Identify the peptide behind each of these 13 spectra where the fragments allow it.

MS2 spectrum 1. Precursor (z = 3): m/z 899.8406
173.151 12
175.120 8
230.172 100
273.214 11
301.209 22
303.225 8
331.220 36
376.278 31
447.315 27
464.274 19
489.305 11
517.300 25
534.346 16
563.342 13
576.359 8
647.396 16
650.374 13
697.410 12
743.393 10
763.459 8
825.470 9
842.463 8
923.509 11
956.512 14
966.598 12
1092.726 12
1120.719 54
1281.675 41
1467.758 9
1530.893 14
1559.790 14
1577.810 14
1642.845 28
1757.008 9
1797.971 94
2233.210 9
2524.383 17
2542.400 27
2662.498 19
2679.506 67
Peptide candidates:
* [TMT6plex]-AYVSLK[TMT6plex]P[Oxidation]GQEINFEAEAK[TMT6plex] (favoured, 70%)
Assignments: 230.172 = tag ion; 273.214 = a1; 301.209 = b1; 376.278 = y1; 447.315 = y2; 464.274 = b2; 563.342 = b3; 576.359 = y3; 647.396 = y4; 650.374 = b4; 763.459 = b5; 923.509 = y6; 1092.726 = a6; 1120.719 = b6; 1559.790 = y12-18; 1577.810 = y12; 1757.008 = b12-18; 2233.210 = b16-18

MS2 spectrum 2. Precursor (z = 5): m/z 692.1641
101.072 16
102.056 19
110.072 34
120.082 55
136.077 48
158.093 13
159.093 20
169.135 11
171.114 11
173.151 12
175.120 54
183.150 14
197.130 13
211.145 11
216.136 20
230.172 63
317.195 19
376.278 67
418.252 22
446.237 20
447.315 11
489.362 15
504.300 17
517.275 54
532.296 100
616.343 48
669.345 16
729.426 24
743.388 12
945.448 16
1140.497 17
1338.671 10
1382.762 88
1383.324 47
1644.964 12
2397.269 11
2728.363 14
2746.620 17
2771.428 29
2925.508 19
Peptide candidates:
* [TMT6plex]-TSNPGGSDVQFLQVDGK[TMT6plex]PLYQLVAEAAR with a potassium ion in place of a proton (+37.956 Da) (unlocalised) (uncertain, 40%)
Assignments: 101.072 = imm. Q; 102.056 = imm. E; 120.082 = imm. F; 136.077 = imm. Y; 158.093 = y1-17; 171.114 = internal VA; 175.120 = y1; 183.150 = internal PL-28; 211.145 = internal PL; 230.172 = tag ion; 317.195 = y3; 418.252 = b2; 446.237 = y4; 504.300 = a3; 517.275 = y5; 532.296 = b3; 616.343 = y6; 669.345 = b5-17; 729.426 = y7; 743.388 = b6; 945.448 = b8; 1644.964 = y13; 2728.363 = b21; 2771.428 = y23; 2925.508 = y25

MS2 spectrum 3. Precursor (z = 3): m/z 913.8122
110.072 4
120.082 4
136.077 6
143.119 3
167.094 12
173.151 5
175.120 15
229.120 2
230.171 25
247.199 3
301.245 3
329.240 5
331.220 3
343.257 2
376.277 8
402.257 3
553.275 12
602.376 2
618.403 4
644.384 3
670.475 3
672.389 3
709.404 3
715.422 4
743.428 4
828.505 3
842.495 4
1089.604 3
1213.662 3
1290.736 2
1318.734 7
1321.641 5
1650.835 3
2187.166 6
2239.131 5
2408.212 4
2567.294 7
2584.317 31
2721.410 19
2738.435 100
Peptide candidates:
* [TMT6plex]-VVESAIANAEH[Carbamidomethyl]NEGADIDELK[TMT6plex] (outside chance, 35%)
Assignments: 110.072 = imm. H; 230.171 = tag ion; 301.245 = a1; 329.240 = b1; 376.277 = y1; 618.403 = y3; 644.384 = b4; 715.422 = b5; 828.505 = b6; 1089.604 = y8; 1213.662 = b10; 1650.835 = b13

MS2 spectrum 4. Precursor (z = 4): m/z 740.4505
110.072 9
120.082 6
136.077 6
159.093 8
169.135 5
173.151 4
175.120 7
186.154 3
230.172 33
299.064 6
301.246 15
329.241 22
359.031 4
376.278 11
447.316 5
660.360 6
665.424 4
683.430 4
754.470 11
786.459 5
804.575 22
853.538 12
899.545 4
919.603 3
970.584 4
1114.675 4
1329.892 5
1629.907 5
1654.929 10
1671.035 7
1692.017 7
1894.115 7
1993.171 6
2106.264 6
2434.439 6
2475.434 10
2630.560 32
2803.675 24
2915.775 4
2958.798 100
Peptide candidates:
* [TMT6plex]-VPVTGAVIVTTPQDIALLDAK[TMT6plex]K[TMT6plex], carrying a sodium ion in place of a proton (+21.982 Da) at an undetermined site (probable, 90%)
Protein: Iron-sulfur cluster carrier protein (mrp, Q0K7K2)
Assignments: 230.172 = tag ion; 301.246 = a1; 329.241 = b1; 376.278 = y1; 665.424 = b5-18; 683.430 = b5; 754.470 = b6; 804.575 = y3; 853.538 = b7; 919.603 = y4; 1329.892 = y8; 1629.907 = b14; 1692.017 = y11; 1894.115 = y13; 1993.171 = y14; 2106.264 = y15; 2434.439 = y19; 2630.560 = y21; 2958.798 = precursor

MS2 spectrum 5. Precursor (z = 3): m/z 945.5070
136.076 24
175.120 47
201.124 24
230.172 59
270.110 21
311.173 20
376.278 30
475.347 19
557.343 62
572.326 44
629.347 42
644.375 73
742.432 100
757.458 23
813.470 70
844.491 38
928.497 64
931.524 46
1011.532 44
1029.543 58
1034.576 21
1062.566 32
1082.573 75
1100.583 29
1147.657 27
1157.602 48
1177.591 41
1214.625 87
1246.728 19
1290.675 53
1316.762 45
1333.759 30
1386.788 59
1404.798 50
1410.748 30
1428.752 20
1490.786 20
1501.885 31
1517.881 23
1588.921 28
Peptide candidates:
* [TMT6plex]-GVADGLADTAGGITVIDM[Oxidation]SSISPIATR selected as M+1 (probable, 90%)
Formula: C117[13C]4H206N31[15N]O43S
Monoisotopic mass: 2832.4742 Da
Bond coverage: 16 of 26
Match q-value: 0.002
Protein: 2-hydroxy-3-oxopropionate reductase (H16_B0941, Q0K2P2)
Assignments: 175.120 = y1; 201.124 = internal TV; 230.172 = tag ion; 557.343 = y5; 572.326 = b4; 629.347 = b5; 644.375 = y6; 742.432 = b6; 757.458 = y7; 813.470 = b7; 844.491 = y8; 928.497 = b8; 931.524 = y9; 1011.532 = b9-18; 1029.543 = b9; 1082.573 = b10-18; 1100.583 = b10; 1157.602 = b11; 1214.625 = b12; 1410.748 = b14-18; 1428.752 = b14

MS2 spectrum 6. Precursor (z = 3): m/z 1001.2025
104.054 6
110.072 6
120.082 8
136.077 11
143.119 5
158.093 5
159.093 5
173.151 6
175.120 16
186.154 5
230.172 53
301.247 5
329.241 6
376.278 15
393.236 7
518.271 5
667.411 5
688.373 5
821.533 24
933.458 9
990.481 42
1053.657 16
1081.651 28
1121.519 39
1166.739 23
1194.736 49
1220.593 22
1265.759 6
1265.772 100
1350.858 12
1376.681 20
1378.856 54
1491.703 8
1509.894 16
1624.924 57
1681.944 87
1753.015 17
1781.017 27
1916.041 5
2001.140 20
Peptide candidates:
* [TMT6plex]-YAK[TMT6plex]PYIALMDGVVMGGGMGISQGAR selected as M+1 (secure, 99%)
Formula: C127[13C]8H220N32[15N]2O36S3
Monoisotopic mass: 2999.5801 Da
Bond coverage: 16 of 24
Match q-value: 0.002
Protein: 3-hydroxyisobutyryl-CoA hydrolase (H16_A2291, Q0K9D4)
Assignments: 104.054 = imm. M; 136.077 = imm. Y; 158.093 = y1-17; 175.120 = y1; 230.172 = tag ion; 393.236 = b1; 518.271 = y5; 688.373 = y7; 821.533 = b3; 933.458 = y10; 990.481 = y11; 1053.657 = a5; 1081.651 = b5; 1121.519 = y12; 1166.739 = a6; 1194.736 = b6; 1220.593 = y13; 1265.772 = b7; 1350.858 = a8; 1376.681 = y15; 1378.856 = b8; 1491.703 = y16; 1509.894 = b9; 1624.924 = b10; 1681.944 = b11; 1753.015 = a12; 1781.017 = b12

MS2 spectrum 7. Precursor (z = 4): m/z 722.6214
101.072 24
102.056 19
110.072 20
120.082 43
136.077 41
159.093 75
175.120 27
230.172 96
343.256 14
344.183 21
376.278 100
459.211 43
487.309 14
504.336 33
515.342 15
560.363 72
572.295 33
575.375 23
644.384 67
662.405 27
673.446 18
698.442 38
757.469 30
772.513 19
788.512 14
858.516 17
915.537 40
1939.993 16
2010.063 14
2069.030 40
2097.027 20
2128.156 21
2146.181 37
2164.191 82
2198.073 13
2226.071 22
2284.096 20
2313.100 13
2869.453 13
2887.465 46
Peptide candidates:
* [TMT6plex]-LATELTGWQINIMTQEESAQK[TMT6plex], carrying a calcium ion in place of two protons (+37.947 Da) at an undetermined site (probable, 90%)
Protein: Transcription termination/antitermination protein NusA (nusA, Q0K9B8)
Assignments: 101.072 = imm. Q; 102.056 = imm. E; 159.093 = imm. W; 230.172 = tag ion; 343.256 = b1; 344.183 = internal TEL; 376.278 = y1; 487.309 = y2-17; 504.336 = y2; 515.342 = b3; 575.375 = y3; 644.384 = b4; 662.405 = y4; 757.469 = b5; 858.516 = b6; 915.537 = b7; 2069.030 = a16; 2097.027 = b16; 2198.073 = a17; 2226.071 = b17; 2313.100 = b18; 2887.465 = precursor

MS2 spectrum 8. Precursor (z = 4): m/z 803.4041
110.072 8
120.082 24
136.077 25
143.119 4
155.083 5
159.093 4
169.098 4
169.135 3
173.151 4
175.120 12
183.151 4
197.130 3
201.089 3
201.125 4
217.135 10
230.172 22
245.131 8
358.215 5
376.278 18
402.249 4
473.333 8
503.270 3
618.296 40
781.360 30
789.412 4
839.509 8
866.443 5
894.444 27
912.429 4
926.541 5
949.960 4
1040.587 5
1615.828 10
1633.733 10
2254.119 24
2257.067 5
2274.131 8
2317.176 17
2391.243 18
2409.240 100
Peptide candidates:
* [TMT6plex]-DTGDYLPFIQTDVAVNPGNSGGPLINLR and a calcium ion in place of two protons (+37.947 Da), position not fixed by the fragments (uncertain, 40%)
Assignments: 120.082 = imm. F; 136.077 = imm. Y; 155.083 = internal PG; 175.120 = y1; 217.135 = internal PF-28; 230.172 = tag ion; 245.131 = internal PF; 358.215 = internal LPF; 402.249 = y3; 503.270 = b3; 618.296 = b4; 781.360 = b5; 839.509 = y8; 894.444 = b6; 926.541 = y9; 1040.587 = y10; 1633.733 = b12; 2317.176 = y22

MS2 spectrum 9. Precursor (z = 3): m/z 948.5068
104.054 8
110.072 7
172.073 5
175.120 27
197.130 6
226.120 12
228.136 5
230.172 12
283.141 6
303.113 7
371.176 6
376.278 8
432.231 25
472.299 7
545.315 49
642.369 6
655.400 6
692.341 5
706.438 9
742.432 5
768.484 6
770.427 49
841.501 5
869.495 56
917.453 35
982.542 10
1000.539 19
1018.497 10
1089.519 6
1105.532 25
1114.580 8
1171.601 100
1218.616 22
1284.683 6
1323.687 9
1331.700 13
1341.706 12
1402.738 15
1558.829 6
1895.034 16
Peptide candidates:
* [TMT6plex]-SDIPQVMNGLGVAIISTPQGLMTDR selected as M+1 (secure, 99%)
Formula: C119[13C]4H209N32[15N]O39S2
Monoisotopic mass: 2841.4931 Da
Bond coverage: 18 of 24
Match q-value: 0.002
Protein: Small ribosomal subunit protein uS8 (rpsH, Q0K633)
Assignments: 104.054 = imm. M; 172.073 = internal NG; 175.120 = y1; 226.120 = internal PQ; 228.136 = internal QV; 230.172 = tag ion; 283.141 = internal PQG; 303.113 = internal MNG; 432.231 = b2; 545.315 = b3; 642.369 = b4; 692.341 = y6; 742.432 = a5; 770.427 = b5; 841.501 = a6; 869.495 = b6; 917.453 = y8; 1000.539 = b7; 1018.497 = y9; 1105.532 = y10; 1114.580 = b8; 1171.601 = b9; 1218.616 = y11; 1284.683 = b10; 1323.687 = b11-18; 1331.700 = y12; 1341.706 = b11; 1402.738 = y13; 1558.829 = y15

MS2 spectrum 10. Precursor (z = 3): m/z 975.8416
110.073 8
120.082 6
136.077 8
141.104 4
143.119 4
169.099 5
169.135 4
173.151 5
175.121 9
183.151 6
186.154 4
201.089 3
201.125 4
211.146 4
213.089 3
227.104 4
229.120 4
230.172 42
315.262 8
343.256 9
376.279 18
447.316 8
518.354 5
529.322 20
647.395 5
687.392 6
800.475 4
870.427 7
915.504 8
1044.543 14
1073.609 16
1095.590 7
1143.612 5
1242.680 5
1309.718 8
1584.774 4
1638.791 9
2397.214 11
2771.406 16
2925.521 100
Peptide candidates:
* [TMT6plex]-IADSALDEVVVC[Carbamidomethyl]DTIPLSEEAAK[TMT6plex] with a sodium ion in place of a proton (+21.982 Da); the site is not settled (probable, 90%)
Protein: Ribose-phosphate pyrophosphokinase (prsA, Q0KEP8)
Assignments: 230.172 = tag ion; 315.262 = a1; 343.256 = b1; 376.279 = y1; 447.316 = y2; 518.354 = y3; 529.322 = b3; 647.395 = y4; 687.392 = b5; 800.475 = b6; 915.504 = b7; 1044.543 = b8; 1073.609 = y8; 1143.612 = b9; 1242.680 = b10; 1584.774 = y12; 1638.791 = b13; 2397.214 = y20; 2925.521 = precursor

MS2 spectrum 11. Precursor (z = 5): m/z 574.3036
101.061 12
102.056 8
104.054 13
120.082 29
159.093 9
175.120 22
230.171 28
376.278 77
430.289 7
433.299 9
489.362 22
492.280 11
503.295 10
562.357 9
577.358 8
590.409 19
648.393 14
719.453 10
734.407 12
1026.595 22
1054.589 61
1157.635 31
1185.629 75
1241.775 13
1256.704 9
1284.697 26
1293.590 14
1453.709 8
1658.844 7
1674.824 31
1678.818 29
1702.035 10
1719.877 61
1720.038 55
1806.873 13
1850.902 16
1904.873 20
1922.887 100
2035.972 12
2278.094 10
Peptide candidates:
* [TMT6plex]-LGRPSGEGAMVLQDEDILETIK[TMT6plex], carrying a calcium ion in place of two protons (+37.947 Da) at an undetermined site (probable, 90%)
Protein: DNA-directed RNA polymerase subunit beta (rpoB, Q0K606)
Assignments: 102.056 = imm. E; 104.054 = imm. M; 230.171 = tag ion; 376.278 = y1; 489.362 = y2; 492.280 = b8^2; 590.409 = y3; 719.453 = y4; 1026.595 = a9; 1054.589 = b9; 1157.635 = a10; 1185.629 = b10; 1256.704 = a11; 1284.697 = b11; 1453.709 = y10-17; 1678.818 = b14; 1904.873 = b16-18; 1922.887 = b16; 2035.972 = b17; 2278.094 = b19

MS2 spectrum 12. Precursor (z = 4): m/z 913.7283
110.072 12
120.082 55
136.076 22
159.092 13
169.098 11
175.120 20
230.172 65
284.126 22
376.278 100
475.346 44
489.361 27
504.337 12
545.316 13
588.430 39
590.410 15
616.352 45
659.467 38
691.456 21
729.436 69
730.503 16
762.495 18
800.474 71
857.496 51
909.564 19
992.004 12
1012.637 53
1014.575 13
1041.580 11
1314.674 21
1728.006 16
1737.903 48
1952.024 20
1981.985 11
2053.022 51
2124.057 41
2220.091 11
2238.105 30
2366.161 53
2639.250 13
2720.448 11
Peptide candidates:
* [TMT6plex]-RLPEEAMPRDEVEEAAANQFASAFATTLK[TMT6plex] selected as M+1 (probable, 90%)
Formula: C154[13C]8H258N40[15N]2O51S
Monoisotopic mass: 3649.8816 Da
Bond coverage: 11 of 28
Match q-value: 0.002
Protein: Class I SAM-dependent RNA methyltransferase (H16_A3133, Q0K713)
Assignments: 120.082 = imm. F; 230.172 = tag ion; 376.278 = y1; 489.361 = y2; 590.410 = y3; 691.456 = y4; 762.495 = y5; 909.564 = y6; 1981.985 = b15; 2053.022 = b16; 2124.057 = b17; 2220.091 = b18-18; 2238.105 = b18; 2366.161 = b19

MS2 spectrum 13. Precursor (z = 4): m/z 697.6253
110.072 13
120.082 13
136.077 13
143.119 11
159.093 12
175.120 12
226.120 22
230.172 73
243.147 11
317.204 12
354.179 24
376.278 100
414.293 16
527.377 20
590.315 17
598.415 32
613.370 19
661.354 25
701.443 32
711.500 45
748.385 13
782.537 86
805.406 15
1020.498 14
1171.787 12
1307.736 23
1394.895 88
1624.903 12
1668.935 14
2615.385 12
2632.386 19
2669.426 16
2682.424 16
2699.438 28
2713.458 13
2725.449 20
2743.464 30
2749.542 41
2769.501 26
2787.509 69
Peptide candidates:
* [TMT6plex]-SWSASGTNVTGVSDK[TMT6plex]LPLDK[TMT6plex] and a calcium ion in place of two protons (+37.947 Da), position not fixed by the fragments (probable, 90%)
Protein: ABC transporter substrate-binding protein (H16_A1399, Q0KBT6)
Assignments: 159.093 = imm. W; 230.172 = tag ion; 317.204 = b1; 376.278 = y1; 590.315 = b3; 661.354 = b4; 701.443 = y4; 748.385 = b5; 805.406 = b6; 1020.498 = b8; 1171.787 = y6; 1307.736 = y7-17; 1668.935 = y11; 2787.509 = precursor

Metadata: Species of origin: Cupriavidus necator H16. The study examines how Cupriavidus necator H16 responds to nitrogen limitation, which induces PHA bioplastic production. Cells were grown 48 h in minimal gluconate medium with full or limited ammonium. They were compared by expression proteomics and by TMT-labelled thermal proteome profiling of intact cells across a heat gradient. Cells lysed in urea or heated over a 30–100 °C gradient then lysed; tryptic digestion, TMT-10plex labelling for thermal profiling; nano-LC C18, 300 min gradient; Q Exactive positive mode, top-12 DDA HCD; MaxQuant search. Enzyme used for proteolysis: trypsin. Instrument used: Q Exactive. Charge deconvolution was applied to those fragments whose charge was readable.